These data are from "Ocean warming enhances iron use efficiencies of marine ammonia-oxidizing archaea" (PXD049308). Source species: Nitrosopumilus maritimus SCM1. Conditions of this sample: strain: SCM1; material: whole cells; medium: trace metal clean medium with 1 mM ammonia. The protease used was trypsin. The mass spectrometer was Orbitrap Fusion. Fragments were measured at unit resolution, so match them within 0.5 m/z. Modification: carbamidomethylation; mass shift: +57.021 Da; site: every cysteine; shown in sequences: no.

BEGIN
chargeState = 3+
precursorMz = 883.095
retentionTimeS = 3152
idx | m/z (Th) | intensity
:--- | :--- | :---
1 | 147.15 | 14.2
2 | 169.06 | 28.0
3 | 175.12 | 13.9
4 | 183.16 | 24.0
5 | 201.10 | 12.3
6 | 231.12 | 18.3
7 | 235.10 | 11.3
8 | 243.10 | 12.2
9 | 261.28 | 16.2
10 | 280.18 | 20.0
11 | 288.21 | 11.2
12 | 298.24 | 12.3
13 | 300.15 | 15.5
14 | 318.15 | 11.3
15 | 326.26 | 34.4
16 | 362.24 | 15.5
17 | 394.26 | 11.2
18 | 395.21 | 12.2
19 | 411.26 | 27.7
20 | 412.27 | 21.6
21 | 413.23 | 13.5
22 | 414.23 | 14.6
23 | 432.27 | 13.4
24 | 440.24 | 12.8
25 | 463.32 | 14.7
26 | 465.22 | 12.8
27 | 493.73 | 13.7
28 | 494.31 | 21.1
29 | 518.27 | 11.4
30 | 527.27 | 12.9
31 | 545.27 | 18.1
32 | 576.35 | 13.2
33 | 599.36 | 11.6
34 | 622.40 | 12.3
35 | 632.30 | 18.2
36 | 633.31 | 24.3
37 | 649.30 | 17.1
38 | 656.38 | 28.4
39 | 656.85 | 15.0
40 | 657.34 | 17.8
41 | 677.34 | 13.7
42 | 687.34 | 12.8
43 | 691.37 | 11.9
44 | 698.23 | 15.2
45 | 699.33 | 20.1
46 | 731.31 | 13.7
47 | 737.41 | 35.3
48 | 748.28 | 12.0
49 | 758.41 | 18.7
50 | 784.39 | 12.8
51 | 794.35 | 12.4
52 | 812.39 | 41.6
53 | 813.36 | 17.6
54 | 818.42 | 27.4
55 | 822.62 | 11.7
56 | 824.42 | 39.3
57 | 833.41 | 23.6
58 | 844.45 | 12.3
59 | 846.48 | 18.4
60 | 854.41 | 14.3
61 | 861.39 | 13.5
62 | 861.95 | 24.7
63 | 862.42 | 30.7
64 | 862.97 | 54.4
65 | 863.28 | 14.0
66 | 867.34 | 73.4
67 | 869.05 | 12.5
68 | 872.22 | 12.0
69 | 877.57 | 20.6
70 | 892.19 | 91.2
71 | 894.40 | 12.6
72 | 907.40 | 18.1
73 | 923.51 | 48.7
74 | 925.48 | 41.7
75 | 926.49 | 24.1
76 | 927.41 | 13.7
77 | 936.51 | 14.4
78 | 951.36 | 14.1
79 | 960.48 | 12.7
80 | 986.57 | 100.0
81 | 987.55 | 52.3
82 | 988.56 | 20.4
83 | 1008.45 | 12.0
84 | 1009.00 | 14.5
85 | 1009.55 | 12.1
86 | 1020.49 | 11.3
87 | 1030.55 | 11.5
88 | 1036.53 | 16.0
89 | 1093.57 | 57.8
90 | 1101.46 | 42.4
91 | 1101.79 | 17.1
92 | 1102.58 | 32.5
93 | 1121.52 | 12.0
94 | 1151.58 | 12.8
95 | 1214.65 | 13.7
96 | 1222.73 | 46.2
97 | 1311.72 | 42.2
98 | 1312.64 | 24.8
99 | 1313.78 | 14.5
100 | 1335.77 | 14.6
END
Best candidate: YADDSM(ox)IIPVTNPLDPMAYITYK
Confidence: confident, 99%
Modifications: oxidation on M6
Calculated monoisotopic mass: 2646.2597 Da
Cleavages seen: 15 of 22
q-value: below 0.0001
From protein: Malate dehydrogenase (mdh, A9A450)
Protein positions: 107-129
Taxon: Nitrosopumilus maritimus
Precursor neutral mass: 2646.263 Da
Order taken from the database: Y1-A2, S5-M6, P9-V10, P16-M17, Y19-I20, T21-Y22
Labelled peaks: 147.15 y1 | 235.10 b2 | 394.26 y3-17 | 411.26 y3 | 465.22 b4 | 656.38 y11^2 | 687.34 y5 | 699.33 b6 | 758.41 y6 | 784.39 a7 | 794.35 b7-18 | 812.39 b7 | 813.36 b7 iso1 | 822.62 b15-18^2 | 862.42 y15^2 | 907.40 b8-18 | 925.48 b8 | 926.49 b8 iso1 | 986.57 y8 | 987.55 y8 iso1 | 1093.57 a10 | 1101.46 y9 | 1121.52 b10 | 1214.65 y10 | 1222.73 b11 | 1311.72 y11 | 1312.64 y11 iso1